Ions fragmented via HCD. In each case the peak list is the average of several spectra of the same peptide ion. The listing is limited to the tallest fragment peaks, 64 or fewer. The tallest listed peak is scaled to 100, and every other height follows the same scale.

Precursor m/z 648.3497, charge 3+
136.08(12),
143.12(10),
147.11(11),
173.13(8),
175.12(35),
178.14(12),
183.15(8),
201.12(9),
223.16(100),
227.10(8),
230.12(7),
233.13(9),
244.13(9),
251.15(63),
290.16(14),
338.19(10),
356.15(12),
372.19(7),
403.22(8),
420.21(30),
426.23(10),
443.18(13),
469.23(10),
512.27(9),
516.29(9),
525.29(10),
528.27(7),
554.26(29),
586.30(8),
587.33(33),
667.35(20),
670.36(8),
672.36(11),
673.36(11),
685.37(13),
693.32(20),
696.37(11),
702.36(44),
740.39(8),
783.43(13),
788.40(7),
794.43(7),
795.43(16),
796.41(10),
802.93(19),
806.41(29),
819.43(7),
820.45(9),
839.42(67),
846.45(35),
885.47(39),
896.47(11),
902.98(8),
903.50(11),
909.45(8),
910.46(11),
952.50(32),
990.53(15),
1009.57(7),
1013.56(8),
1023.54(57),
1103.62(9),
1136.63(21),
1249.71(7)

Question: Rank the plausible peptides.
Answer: HISPEELIALHDAN[Dimethyl]ISR (0.99)

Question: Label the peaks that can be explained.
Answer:
y1: 175.12
a2: 223.16
b2: 251.15
b3: 338.19
int PEE: 356.15
int SPEE: 443.18
int PEEL: 469.23
y6-H2O: 685.37
b6: 693.32
b7-H2O: 788.40
b7: 806.41
y16²⁺: 903.50
b9: 990.53
b10: 1103.62

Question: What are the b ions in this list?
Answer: b2, b3, b6, b7, b9 and b10.

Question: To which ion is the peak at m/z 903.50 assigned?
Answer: The signal at m/z 903.50 corresponds to y16²⁺, namely the last 16 residues (ISPEELIALHDANISR), charge 2+.

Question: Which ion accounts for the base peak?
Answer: m/z 223.16 is assigned as a2, that is, the first 2 residues (HI), charge 1+, minus CO.